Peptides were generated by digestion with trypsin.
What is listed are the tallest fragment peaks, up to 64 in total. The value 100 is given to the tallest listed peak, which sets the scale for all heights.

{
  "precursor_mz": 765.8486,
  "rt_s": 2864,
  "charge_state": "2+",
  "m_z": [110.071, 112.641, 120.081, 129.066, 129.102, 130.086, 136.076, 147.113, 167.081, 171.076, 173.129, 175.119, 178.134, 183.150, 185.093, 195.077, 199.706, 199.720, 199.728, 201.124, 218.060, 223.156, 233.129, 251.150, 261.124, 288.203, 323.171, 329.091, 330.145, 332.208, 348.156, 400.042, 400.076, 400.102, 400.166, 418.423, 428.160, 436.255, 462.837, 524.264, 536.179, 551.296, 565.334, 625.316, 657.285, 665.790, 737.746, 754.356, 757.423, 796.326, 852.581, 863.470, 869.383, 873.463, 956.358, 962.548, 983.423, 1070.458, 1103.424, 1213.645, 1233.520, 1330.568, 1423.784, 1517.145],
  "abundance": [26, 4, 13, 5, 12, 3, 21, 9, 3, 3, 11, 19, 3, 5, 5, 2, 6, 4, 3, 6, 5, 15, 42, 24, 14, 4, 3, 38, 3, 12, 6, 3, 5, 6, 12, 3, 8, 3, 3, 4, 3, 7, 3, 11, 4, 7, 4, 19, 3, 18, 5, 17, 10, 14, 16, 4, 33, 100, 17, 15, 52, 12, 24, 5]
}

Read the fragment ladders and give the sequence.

Given a precursor m/z of 765.8486 and a charge of 2+, the neutral mass equals 1529.683 Da.

Stepping through the y ions from the C-terminus, beginning from water plus a proton (19.018):
y1 175.119: +156.101 = R
y? 524.264: +349.145 = a gap that could be W + Y
y? 625.316: +101.052 = T
y? 754.356: +129.040 = E
y? 869.383: +115.027 = D
y? 983.423: +114.040 = N
y? 1070.458: +87.035 = S
y? 1233.520: +163.062 = Y
y? 1330.568: +97.048 = P
End of the y ladder to MH+: 200.12 = a gap that could be L/I + S, or T + V

These steps get as far as (200.12 Da)PYSNDET(349.145 Da)R, leaving the gaps open.

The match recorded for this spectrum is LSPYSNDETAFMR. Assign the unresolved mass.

LS accounts for the 200.12 gap (calc. 200.116).
AFM accounts for the 349.145 gap (calc. 349.146).
Its calculated mass is 1529.682 Da, and the precursor gives 1529.683.

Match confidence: secure
Fragment annotation: imm(F) at 120.081, imm(Y) at 136.076, SP-H2O internal at 167.081, a2 at 173.129, y1 at 175.119, SP internal at 185.093, b2 at 201.124, PY-CO internal at 233.129, PY internal at 261.124, SPY-H2O internal at 330.145, SPY internal at 348.156, y4 at 524.264, y5 at 625.316, y11++ at 665.790, y6 at 754.356, y7 at 869.383, y8 at 983.423, y9 at 1070.458, y10 at 1233.520, y11 at 1330.568
Apparently also in the isolation window: HLVSNPPQPIGGHVFQVTVNR/3 at m/z 766.08, with b2 at 251.150, b5 at 551.296, y7 at 863.470, b8 at 873.463, y8 at 962.548, y11 at 1213.645, y13 at 1423.784